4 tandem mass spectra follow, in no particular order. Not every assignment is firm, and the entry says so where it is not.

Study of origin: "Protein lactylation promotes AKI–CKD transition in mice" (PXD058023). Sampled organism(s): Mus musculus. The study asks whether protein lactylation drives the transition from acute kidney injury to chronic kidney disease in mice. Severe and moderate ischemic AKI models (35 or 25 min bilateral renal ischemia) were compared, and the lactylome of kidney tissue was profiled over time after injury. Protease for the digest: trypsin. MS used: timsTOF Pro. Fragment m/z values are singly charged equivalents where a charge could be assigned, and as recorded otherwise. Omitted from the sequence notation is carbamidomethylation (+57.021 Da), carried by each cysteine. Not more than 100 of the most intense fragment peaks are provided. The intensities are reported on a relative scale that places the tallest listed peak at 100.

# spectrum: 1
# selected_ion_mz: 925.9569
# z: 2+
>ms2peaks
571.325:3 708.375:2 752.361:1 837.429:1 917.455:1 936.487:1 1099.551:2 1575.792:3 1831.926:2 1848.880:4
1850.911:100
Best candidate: FEK[hydroxyisobutyryl]NFYVEHPEVAR
Confidence: very low
Annotation: 571.325 [y5+], 708.375 [y6+], 752.361 [b5+], 837.429 [y7+], 917.455 [p-NH3++], 936.487 [y8+], 1099.551 [y9+], 1850.911 [p+]

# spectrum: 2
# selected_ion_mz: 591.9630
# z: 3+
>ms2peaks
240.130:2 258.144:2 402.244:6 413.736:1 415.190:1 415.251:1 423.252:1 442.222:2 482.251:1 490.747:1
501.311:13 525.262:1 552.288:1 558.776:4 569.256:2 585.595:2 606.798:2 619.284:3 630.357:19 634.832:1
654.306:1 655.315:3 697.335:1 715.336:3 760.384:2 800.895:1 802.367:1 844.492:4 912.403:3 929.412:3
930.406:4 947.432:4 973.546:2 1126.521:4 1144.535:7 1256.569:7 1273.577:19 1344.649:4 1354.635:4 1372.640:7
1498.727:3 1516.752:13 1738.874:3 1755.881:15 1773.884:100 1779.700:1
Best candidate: EKPSTEEEK[hydroxyisobutyryl]EVGGLR
Confidence: high
Calculated mass: 1772.8792 Da
Precursor mass error: -6.8 ppm
Explained intensity: 81%
Species: Mus musculus
Annotation: 240.130 [b2-H2O+], 258.144 [b2+], 402.244 [y4+], 413.736 [y7-H2O++], 442.222 [b4+], 501.311 [y5+], 525.262 [b5-H2O+], 630.357 [y6+], 654.306 [b6-H2O+], 715.336 [b12++], 844.492 [y7+], 912.403 [b8-H2O+], 930.406 [b8+], 973.546 [y8+], 1126.521 [b9-H2O+], 1144.535 [b9+], 1256.569 [b10-NH3+], 1273.577 [b10+], 1344.649 [a11+], 1354.635 [b11-H2O+], 1372.640 [b11+], 1498.727 [y13-H2O+], 1516.752 [y13+], 1773.884 [p+]

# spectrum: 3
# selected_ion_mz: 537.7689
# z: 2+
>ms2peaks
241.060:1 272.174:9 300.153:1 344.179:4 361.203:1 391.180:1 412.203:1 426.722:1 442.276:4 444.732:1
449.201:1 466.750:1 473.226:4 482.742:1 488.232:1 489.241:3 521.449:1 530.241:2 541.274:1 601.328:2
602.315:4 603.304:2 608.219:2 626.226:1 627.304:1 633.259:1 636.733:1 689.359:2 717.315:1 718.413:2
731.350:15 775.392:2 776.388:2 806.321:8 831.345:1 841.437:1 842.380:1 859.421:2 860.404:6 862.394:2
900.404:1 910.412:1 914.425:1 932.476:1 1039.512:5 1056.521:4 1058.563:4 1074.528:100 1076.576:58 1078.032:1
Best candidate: K[hydroxyisobutyryl]EECPAVR
Confidence: low
Annotation: 344.179 [b2+], 442.276 [y4+], 473.226 [b3+], 602.315 [y5+], 633.259 [b4+], 731.350 [y6+], 842.380 [y7-H2O+], 860.404 [y7+], 900.404 [b7+], 1074.528 [p+]

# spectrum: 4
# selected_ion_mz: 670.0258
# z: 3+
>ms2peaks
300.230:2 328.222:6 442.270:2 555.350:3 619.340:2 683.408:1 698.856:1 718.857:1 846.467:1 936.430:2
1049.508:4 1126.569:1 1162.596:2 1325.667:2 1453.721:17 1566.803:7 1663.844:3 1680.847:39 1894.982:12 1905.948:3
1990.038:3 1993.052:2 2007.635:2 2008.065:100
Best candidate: LK[hydroxyisobutyryl]NLGAYIIDSDHLGHR
Confidence: high
Calculated mass: 2007.0538 Da
Precursor mass error: +0.9 ppm
Explained intensity: 95%
Species: Mus musculus
Annotation: 300.230 [a2+], 328.222 [b2+], 442.270 [b3+], 555.350 [b4+], 619.340 [y5+], 683.408 [b6+], 698.856 [y12++], 718.857 [y13-NH3++], 846.467 [b7+], 936.430 [y8+], 1049.508 [y9+], 1162.596 [y10+], 1325.667 [y11+], 1453.721 [y13+], 1566.803 [y14+], 1663.844 [y15-NH3+], 1680.847 [y15+], 1894.982 [y16+], 2008.065 [p+]